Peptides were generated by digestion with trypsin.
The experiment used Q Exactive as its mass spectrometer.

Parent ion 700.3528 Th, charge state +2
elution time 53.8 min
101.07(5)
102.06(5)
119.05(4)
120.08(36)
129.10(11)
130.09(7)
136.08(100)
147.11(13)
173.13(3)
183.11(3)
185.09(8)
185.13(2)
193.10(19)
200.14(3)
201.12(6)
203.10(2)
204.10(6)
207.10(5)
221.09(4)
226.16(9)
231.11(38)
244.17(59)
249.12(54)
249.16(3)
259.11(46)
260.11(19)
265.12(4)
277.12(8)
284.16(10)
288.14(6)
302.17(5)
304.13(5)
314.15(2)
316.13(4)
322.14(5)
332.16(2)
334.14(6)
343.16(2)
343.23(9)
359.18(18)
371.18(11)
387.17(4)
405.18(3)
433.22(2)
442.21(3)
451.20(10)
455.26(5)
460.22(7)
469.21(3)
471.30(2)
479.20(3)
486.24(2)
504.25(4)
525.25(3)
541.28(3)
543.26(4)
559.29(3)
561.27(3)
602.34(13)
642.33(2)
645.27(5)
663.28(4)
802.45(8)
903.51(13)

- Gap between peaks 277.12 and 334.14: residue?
  The separation is 57.02, consistent with glycine (G) at residue mass 57.02.

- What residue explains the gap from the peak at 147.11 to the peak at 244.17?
  The two peaks differ by 97.06; this matches proline (P), residue mass 97.05.

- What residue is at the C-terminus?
  Lysine, written K.

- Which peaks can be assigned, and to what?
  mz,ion
147.11,y1 +K
244.17,y2 +P
343.23,y3 +V
471.30,y4 +Q
602.34,y5 +M
802.45,y7 +TV
903.51,y8 +T
277.12,b2 +EF
334.14,b3 +G
129.10,y1-H2O
130.09,y1-NH3
226.16,y2-H2O
259.11,b2-H2O
316.13,b3-H2O
479.20,b4-H2O
102.06,a1
249.12,a2
173.13,int TV-CO
183.11,int TV-H2O
185.09,int TT-H2O
193.10,int GY-CO
201.12,int TV
203.10,int TT
221.09,int GY
260.11,int MQ
265.12,int YT
284.16,int TTV-H2O
302.17,int TTV
304.13,int GYT-H2O
314.15,int TVM-H2O
322.14,int GYT
332.16,int TVM
359.18,int VMQ
433.22,int TTVM
460.22,int TVMQ
469.21,int FGYT
101.07,imm(Q)
120.08,imm(F)
136.08,imm(Y)

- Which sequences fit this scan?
  EFGYTTVMQVPK
Reliability: very strong
Next best: nothing close

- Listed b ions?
  b2 and b3.

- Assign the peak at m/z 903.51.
  Ion y8 is the peak at m/z 903.51: the last 8 residues (TTVMQVPK), charge 1+.

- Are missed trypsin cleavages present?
  No.